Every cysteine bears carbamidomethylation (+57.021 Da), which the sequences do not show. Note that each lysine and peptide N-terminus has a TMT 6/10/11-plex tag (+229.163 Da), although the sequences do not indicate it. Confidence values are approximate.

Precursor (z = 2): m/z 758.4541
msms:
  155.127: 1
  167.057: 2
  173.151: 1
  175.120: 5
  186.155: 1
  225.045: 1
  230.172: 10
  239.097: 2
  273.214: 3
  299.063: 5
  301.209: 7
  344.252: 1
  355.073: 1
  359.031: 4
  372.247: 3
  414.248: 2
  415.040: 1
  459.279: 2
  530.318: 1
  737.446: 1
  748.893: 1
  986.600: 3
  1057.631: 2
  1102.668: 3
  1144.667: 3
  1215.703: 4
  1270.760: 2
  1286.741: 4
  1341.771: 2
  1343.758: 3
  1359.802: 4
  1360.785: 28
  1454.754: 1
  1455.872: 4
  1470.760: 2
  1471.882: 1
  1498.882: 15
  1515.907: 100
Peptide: AASAGTGKPAAR
Reliability: 0.99
PTMs: only the fixed ones
Elemental formula: C59[13C]8H116N18[15N]2O19
Precursor mass error: +0.1 ppm
Share of listed intensity explained: 63%
Protein: Hypothetical membrane associated protein (H16_A0141, Q0KFC8)
Protein positions: 210-221
Observed mass: 1514.894 Da
Peak labels: 175.120 -> y1, 414.248 -> y4, 986.600 -> y8, 1057.631 -> y9, 1144.667 -> y10, 1215.703 -> y11, 301.209 -> b1, 372.247 -> b2, 459.279 -> b3, 530.318 -> b4, 1102.668 -> b8, 1270.760 -> b10, 273.214 -> a1, 344.252 -> a2, 1515.907 -> precursor, 230.172 -> tag ion

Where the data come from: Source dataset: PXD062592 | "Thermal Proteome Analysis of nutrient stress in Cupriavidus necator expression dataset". Biological source: Cupriavidus necator H16. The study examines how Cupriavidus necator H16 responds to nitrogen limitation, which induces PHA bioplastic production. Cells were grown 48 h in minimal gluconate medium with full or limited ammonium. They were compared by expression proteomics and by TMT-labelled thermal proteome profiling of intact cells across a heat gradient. Recorded for this sample: strain: H16; material: cells. Proteolytic enzyme: trypsin. The mass spectrometer used for acquisition was Q Exactive. Fragments with a clear isotope pattern were recalculated as singly charged ions.